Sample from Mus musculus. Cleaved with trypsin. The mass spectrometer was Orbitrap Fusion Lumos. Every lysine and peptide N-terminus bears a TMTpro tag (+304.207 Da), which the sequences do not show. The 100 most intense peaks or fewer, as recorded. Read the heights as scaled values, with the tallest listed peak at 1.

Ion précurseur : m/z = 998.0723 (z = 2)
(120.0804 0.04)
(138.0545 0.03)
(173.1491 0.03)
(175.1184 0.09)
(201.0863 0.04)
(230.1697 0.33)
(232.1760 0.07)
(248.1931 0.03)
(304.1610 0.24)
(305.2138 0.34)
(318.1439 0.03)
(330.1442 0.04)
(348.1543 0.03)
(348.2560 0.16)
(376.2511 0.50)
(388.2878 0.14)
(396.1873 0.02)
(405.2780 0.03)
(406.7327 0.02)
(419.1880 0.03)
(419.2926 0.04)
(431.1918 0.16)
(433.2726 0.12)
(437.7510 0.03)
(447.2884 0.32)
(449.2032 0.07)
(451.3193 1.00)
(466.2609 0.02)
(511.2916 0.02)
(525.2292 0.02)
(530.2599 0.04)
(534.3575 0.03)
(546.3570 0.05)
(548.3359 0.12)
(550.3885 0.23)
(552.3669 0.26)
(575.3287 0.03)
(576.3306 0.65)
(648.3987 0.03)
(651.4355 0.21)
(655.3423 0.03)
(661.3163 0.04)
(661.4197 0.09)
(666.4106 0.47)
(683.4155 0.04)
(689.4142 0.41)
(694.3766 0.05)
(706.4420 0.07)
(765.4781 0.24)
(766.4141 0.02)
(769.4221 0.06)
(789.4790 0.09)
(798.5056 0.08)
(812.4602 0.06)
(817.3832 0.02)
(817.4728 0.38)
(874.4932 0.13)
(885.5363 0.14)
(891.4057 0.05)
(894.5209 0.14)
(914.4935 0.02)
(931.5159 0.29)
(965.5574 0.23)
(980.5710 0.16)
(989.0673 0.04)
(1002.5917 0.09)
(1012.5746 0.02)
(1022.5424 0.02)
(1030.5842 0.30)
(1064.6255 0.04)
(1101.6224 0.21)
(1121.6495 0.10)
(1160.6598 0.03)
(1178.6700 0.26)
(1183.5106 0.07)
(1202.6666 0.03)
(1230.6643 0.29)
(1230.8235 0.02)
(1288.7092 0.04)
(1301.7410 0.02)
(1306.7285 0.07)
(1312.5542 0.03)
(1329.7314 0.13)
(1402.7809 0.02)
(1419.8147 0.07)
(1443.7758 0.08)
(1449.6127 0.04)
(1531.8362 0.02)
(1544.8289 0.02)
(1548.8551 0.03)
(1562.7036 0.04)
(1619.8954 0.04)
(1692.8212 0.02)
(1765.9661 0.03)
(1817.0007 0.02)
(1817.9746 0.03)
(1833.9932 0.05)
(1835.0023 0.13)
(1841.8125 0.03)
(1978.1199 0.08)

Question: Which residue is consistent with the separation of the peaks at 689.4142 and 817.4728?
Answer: Measured gap 128.0586 versus residue mass 128.0586: a match to glutamine (Q).

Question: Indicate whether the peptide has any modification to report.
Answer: None.

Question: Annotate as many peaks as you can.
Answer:
451.3193  y1 +K
552.3669  y2 +T
666.4106  y3 +N
765.4781  y4 +V
894.5209  y5 +E
965.5574  y6 +A
1064.6255  y7 +V
1121.6495  y8 +G
1178.6700  y9 +G
1306.7285  y10 +Q
1419.8147  y11 +L
1548.8551  y12 +E
1619.8954  y13 +A
376.2511  b1 +A
447.2884  b2 +A
576.3306  b3 +E
689.4142  b4 +L
817.4728  b5 +Q
874.4932  b6 +G
931.5159  b7 +G
1030.5842  b8 +V
1101.6224  b9 +A
1230.6643  b10 +E
1329.7314  b11 +V
1443.7758  b12 +N
1544.8289  b13 +T
534.3575  y2-18
648.3987  y3-18
1160.6598  y9-18
1288.7092  y10-18
1402.7809  y11-17
1531.8362  y12-17
766.4141  y12-17^2
914.4935  b7-17
1012.5746  b8-18
348.2560  a1
419.2926  a2
548.3359  a3
661.4197  a4
789.4790  a5
1002.5917  a8
1202.6666  a10
1301.7410  a11
989.0673  precursor-18^2
201.0863  int. AE
305.2138  whole tag

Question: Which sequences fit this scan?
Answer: AAELQGGVAEVNTK
Probability correct: 99%